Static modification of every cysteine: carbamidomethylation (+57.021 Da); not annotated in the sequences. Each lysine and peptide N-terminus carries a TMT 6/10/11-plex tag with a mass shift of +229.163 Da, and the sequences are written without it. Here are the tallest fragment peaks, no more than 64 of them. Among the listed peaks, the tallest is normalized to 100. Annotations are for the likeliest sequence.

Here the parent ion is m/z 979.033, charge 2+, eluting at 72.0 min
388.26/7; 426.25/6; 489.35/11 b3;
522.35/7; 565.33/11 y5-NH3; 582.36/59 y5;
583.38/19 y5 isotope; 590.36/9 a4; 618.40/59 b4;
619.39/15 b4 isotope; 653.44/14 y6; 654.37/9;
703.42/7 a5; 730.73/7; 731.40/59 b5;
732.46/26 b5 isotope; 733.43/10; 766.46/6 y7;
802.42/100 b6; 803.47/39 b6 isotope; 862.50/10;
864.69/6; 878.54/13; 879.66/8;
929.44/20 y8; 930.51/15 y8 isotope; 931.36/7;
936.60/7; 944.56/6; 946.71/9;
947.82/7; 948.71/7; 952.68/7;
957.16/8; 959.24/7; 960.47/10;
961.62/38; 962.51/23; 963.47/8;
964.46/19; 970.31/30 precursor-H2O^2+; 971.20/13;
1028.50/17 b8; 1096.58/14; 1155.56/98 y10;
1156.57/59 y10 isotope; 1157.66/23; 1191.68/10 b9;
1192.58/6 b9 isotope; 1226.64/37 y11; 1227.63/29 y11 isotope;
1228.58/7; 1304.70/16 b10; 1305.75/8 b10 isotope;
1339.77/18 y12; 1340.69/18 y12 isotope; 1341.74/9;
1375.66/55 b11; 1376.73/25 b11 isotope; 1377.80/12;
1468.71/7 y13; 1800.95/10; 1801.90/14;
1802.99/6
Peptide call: SATELAPEYLAPPVNR
Match confidence: 0.99
Monoisotopic mass: 1956.0519 Da; Backbone bonds with an ion: 8 of 15; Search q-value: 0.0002; Source protein: Fe2OG dioxygenase domain-containing protein (Synpcc7942_1296, Q31NP3); Location: 209-224

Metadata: The sample comes from Synechococcus elongatus PCC 7942 = FACHB-805. Sample conditions: strain: PCC 7942; time: dawn; extract: soluble supernatant fraction. The enzyme used for digestion was trypsin. Mass spectrometer: Orbitrap Fusion Lumos. Fragmentation method: CID. Expect fragment mass errors of up to 0.5 m/z.